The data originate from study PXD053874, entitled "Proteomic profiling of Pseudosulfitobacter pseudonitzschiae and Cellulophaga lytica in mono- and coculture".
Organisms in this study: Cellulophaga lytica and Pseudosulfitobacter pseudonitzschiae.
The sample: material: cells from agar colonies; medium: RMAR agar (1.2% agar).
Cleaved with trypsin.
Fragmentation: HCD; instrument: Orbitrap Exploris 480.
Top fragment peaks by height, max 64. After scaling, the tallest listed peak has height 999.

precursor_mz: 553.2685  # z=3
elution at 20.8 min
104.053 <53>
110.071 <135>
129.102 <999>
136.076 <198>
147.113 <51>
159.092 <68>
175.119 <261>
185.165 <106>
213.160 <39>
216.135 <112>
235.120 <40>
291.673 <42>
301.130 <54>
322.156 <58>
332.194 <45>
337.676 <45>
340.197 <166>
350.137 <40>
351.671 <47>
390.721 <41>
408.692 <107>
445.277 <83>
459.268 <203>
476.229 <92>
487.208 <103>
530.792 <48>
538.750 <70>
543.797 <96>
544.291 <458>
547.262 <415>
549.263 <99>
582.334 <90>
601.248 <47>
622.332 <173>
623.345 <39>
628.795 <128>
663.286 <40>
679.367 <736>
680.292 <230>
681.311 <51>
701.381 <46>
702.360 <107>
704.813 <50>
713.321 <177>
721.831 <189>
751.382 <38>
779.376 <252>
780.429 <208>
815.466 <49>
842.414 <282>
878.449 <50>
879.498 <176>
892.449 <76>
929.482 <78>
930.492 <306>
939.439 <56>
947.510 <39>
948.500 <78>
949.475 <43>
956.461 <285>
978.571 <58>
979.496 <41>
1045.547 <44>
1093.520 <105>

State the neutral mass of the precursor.
1656.784 Da, obtained as 3 × (m/z − 1.00728).

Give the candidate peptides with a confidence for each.
- SKWYHNYGYGNLR (99%)

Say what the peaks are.
H immonium at 110.071; Y immonium at 136.076; W immonium at 159.092; y1 at 175.119; b2 at 216.135; b5++ at 351.671; b6++ at 408.692; y4 at 459.268; int WYH at 487.208; y9-NH3++ at 538.750; y9++ at 547.262; int WYHN at 601.248; y5 at 622.332; y10++ at 628.795; y11-NH3++ at 713.321; y11++ at 721.831; y7 at 842.414; y8-NH3 at 939.439; y8 at 956.461; y9 at 1093.520
Probably co-isolated: KAGYEMVVTPHIGQK [z=3] - y1 at 147.113; y3 at 332.194; y4 at 445.277; y5 at 582.334; b7 at 779.376; b8 at 878.449; y9 at 978.571; b9 at 979.496